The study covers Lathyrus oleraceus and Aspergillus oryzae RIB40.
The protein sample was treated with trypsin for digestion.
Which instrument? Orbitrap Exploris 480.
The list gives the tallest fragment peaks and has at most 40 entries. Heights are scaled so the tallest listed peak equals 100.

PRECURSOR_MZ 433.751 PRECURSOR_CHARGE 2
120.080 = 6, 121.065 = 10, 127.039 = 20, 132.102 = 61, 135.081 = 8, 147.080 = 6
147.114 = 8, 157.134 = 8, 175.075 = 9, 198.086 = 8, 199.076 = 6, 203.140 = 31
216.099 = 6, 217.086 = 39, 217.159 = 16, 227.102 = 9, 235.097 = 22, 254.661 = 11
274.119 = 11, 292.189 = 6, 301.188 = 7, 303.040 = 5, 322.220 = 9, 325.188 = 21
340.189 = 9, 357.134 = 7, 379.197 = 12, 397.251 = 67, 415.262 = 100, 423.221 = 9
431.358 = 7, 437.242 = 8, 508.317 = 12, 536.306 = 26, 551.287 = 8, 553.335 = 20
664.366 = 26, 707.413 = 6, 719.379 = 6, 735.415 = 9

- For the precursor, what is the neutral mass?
  Evaluating 2 × (m/z − 1.00728) gives 865.487 Da.

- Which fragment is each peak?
  132.10: y1, 203.14: y2, 340.19: b3, 437.24: b4, 664.37: b6, 735.42: b7, 707.41: a7, 325.19: PLN internal

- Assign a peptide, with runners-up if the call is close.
  1. IEPPLNAI, very likely

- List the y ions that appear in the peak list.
  y1 and y2.